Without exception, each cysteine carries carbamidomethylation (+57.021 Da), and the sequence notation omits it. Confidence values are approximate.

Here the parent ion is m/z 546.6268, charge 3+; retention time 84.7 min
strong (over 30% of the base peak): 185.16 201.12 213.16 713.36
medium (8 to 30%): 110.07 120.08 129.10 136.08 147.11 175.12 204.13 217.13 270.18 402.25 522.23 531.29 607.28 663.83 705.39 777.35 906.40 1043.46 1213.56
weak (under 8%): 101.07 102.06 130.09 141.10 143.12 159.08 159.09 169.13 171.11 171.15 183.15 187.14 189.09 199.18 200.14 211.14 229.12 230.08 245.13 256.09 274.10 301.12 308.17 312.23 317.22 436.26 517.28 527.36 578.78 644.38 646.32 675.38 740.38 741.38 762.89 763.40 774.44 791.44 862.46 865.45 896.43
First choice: LVVIGLHEMDEGAVR - confident, 99%
Mods: none
Precursor error: -1.3 ppm
Bond coverage: 12 of 14
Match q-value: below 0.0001
From protein: Cobalamin biosynthesis protein (cobW, Q1MFF3)
Taxon: Rhizobium johnstonii
Annotation:
102.06: immonium E
110.07: immonium H
143.12: internal IG-CO
171.11: internal IG
175.12: y1
185.16: a2
213.16: b2
270.18: internal VIG
308.17: internal GLH
312.23: b3
402.25: y4
522.23: y9²⁺
531.29: y5
578.78: y10²⁺
607.28: y11²⁺
646.32: y6
663.83: y12²⁺
713.36: y13²⁺
762.89: y14²⁺
763.40: y14²⁺ isotope
777.35: y7
906.40: y8
1043.46: y9
1213.56: y11

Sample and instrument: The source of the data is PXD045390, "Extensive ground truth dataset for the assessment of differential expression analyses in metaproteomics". For digestion, trypsin was used. These are HCD spectra acquired on Orbitrap Exploris 480.